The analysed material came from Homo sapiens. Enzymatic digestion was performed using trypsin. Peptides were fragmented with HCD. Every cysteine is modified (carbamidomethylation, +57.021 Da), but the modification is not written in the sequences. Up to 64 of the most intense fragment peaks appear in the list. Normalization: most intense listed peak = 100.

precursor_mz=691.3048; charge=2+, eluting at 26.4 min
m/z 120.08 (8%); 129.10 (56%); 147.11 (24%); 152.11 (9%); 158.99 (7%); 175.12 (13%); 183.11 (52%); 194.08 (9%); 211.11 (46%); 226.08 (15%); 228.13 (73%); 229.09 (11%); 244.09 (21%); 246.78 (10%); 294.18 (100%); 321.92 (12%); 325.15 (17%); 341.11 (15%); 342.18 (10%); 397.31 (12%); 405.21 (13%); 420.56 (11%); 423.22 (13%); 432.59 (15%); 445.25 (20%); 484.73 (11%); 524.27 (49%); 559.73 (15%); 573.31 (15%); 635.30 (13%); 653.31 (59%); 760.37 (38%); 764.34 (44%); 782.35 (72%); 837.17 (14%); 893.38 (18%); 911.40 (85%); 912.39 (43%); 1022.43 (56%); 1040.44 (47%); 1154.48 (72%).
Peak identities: 120.08 imm. F; 129.10 y_1-H2O; 147.11 y_1; 211.11 b_2-NH3; 228.13 b_2; 229.09 internal NN; 244.09 internal NQ[+0.9840]; 294.18 y_2; 325.15 b_3-NH3; 342.18 b_3; 405.21 y_3-H2O; 423.22 y_3; 524.27 y_4; 635.30 y_5-H2O; 653.31 y_5; 764.34 y_6-H2O; 782.35 y_6; 893.38 y_7-H2O; 911.40 y_7; 1022.43 y_8-H2O; 1040.44 y_8; 1154.48 y_9
Leading candidate: LNNQ[+0.9840]EEETEFK (0.99)
Chemical formula: C58H88N14O25
From protein: Coiled-coil domain-containing protein 89 (CCDC89, Q8N998)
Location: 30-40
Measured neutral mass: 1380.595 Da
Order taken from the database: L1-N2